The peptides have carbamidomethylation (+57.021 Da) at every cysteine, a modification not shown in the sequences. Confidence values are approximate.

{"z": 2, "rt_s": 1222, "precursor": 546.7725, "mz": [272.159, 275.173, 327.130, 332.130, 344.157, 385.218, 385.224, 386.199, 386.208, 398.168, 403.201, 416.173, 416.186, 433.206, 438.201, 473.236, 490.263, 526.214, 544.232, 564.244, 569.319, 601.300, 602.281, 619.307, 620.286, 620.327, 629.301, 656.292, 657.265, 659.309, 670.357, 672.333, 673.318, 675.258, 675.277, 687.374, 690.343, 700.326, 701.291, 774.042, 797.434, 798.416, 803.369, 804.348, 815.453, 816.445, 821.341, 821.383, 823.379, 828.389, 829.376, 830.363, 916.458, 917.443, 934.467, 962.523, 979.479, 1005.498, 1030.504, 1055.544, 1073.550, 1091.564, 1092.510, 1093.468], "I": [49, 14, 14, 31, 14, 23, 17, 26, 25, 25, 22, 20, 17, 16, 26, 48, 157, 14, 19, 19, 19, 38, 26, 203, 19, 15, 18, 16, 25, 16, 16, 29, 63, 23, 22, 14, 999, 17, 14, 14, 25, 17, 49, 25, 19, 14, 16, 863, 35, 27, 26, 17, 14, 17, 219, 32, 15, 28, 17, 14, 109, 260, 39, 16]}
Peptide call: SALMAESQQK (secure, 99%)
Mods: none
Precursor mass error: +2.1 ppm
Explained intensity: 72%
Bond coverage: 7 of 9
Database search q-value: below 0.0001
Assigned peaks: 275.173 is y2 | 490.263 is y4 | 619.307 is y5 | 690.343 is y6 | 821.383 is y7 | 934.467 is y8 | 1005.498 is y9 | 272.159 is b3 | 403.201 is b4 | 385.218 is y3-H2O | 386.199 is y3-NH3 | 473.236 is y4-NH3 | 601.300 is y5-H2O | 602.281 is y5-NH3 | 672.333 is y6-H2O | 673.318 is y6-NH3 | 803.369 is y7-H2O | 804.348 is y7-NH3 | 916.458 is y8-H2O | 917.443 is y8-NH3 | 332.130 is MAE internal | 344.157 is SQQ internal

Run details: This sample is of Chryseobacterium nematophagum origin. Experimental condition: material: culture supernatant (secreted proteins); time: overnight culture; extract: TCA precipitation. The peptides come from proteins digested with trypsin. Mass spectrometer used: timsTOF HT.